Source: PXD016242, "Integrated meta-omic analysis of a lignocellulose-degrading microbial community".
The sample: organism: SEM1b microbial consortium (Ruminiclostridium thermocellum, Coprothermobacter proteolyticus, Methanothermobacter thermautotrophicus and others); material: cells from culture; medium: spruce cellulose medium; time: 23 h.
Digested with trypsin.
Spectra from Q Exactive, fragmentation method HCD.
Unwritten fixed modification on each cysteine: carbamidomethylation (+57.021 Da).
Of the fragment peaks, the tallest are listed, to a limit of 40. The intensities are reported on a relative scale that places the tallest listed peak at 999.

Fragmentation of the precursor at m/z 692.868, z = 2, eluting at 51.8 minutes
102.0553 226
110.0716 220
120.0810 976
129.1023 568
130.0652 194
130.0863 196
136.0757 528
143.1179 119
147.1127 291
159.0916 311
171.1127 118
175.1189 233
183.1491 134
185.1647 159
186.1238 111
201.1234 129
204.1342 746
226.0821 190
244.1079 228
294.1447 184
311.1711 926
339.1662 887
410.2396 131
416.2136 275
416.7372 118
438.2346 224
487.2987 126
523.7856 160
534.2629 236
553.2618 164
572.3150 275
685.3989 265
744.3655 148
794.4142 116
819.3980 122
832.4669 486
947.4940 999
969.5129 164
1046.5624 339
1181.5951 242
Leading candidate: [-17.0265]-QNIVDFLRPDGK, probability 99%
Chemical formula: C62H97N17O19; Backbone bonds with an ion: 9 of 11; Protein: S-adenosylmethionine synthase (metK, B5Y952); Location: 164-175; Protein's organism: Coprothermobacter proteolyticus; Neutral mass: 1383.721 Da
Matched peaks: 120.0810: imm. F, 129.1023: y1-H2O, 130.0863: y1-NH3, 147.1127: y1, 186.1238: y2-H2O, 204.1342: y2, 226.0821: b2, 311.1711: a3, 339.1662: b3, 410.2396: a4, 416.2136: y4, 416.7372: y7(2+), 438.2346: b4, 523.7856: y9(2+), 553.2618: b5, 572.3150: y5, 685.3989: y6, 832.4669: y7, 947.4940: y8, 969.5129: b8, 1046.5624: y9, 1181.5951: b10